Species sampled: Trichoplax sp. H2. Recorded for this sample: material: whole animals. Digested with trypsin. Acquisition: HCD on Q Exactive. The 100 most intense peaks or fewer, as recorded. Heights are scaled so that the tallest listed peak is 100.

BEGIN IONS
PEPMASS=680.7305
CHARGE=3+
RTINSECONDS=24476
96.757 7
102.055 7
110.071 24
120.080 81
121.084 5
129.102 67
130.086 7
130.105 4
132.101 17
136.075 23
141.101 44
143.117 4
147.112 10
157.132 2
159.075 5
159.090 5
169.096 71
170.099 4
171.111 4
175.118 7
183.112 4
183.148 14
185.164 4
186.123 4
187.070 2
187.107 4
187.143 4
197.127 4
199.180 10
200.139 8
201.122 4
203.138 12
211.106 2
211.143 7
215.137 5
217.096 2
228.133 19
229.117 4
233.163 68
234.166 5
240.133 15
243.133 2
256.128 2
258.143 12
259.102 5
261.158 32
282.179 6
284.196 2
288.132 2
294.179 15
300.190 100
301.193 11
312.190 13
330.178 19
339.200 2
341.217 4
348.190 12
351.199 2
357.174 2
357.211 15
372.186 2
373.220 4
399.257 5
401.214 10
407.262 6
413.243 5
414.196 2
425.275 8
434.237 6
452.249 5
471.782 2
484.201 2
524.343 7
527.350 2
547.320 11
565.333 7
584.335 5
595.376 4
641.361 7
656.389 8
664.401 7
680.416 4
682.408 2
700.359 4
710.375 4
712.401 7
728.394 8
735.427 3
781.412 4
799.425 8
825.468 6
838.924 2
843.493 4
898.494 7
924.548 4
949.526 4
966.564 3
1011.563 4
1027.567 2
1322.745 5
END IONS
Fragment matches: 132.101 y1+ +L, 203.138 y2+ +A, 300.190 y3+ +P, 399.257 y4+ +V, 527.350 y5+ +K, 656.389 y6+ +E, 1027.567 y10+, 261.158 b2+ +LF, 348.190 b3+ +S, 843.493 b8+, 282.179 y3-H2O+, 330.178 b3-H2O+, 401.214 b4-H2O+, 712.401 b7-H2O+, 924.548 b9-H2O+, 233.163 a2+, 240.133 int(VAS-H2O), 256.128 int(SAP), 258.143 int(VAS), 259.102 int(SGN), 284.196 int(LVA), 294.179 int(PLT-H2O), 312.190 int(PLT), 339.200 int(EKV-H2O), 357.174 int(NIE), 357.211 int(EKV), 372.186 int(SGNI), 414.196 int(GNIE), 425.275 int(PLTL), 524.343 int(PLTLV), 595.376 int(PLTLVA), 102.055 immonium E, 120.080 immonium F, 121.084 immonium F iso1, 234.166 a2+ iso1, 301.193 y3+ iso1
Peptide: LFSAPLTLVASGNIEKVPAL (0.99)
Formula: C95H158N22O27 | Precursor mass error: +1.5 ppm | Matched intensity: 49% | Bond coverage: 10 of 19 | Protein match: Peptidase M16 N-terminal domain-containing protein (TRIADDRAFT_53663, B3RPU3) | Residues: 536-555 | Observed mass: 2039.170 Da | Order not fixed by the main ion series: L1-F2, A4-L8, V9-A10, S11-I14